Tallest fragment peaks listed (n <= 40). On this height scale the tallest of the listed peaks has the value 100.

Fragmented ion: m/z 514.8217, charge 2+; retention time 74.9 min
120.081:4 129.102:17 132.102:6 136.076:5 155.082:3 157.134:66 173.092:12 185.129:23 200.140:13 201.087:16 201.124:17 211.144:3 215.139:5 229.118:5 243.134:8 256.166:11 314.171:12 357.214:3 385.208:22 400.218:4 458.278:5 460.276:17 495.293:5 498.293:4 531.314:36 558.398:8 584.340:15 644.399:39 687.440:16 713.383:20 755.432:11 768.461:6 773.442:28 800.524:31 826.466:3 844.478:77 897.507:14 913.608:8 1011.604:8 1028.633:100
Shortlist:
1) DLIEKKLGL | 85%
PTMs: none
Chemical formula: C47H85N11O14
Bonds covered: 5 of 8
From protein: Unconventional myosin-X (MYO10, Q9HD67)
Protein's organism: Homo sapiens
Order not fixed by the main ion series: K5-G8
Peak labels: 132.10 = y1, 201.12 = a2, 229.12 = b2, 558.40 = y5, 687.44 = y6, 800.52 = y7, 913.61 = y8, 1028.63 = p
Probable second peptide in the scan: ALAEIAKAEL/2 at m/z 514.80, with 185.13 = b2, 256.17 = b3, 385.21 = b4, 460.28 = y4, 498.29 = b5, 531.31 = y5, 644.40 = y6, 768.46 = b8, 773.44 = y7, 844.48 = y8, 897.51 = b9

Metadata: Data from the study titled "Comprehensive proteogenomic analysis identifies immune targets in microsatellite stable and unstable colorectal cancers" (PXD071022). Material from Homo sapiens was analysed. Sample details: material: primary tumor tissue (colon); clinical group: colorectal signet ring cell carcinoma; extract: HLA class I peptides (W6/32 immunoprecipitation). No protease was added before measurement. MS used: Orbitrap Ascend.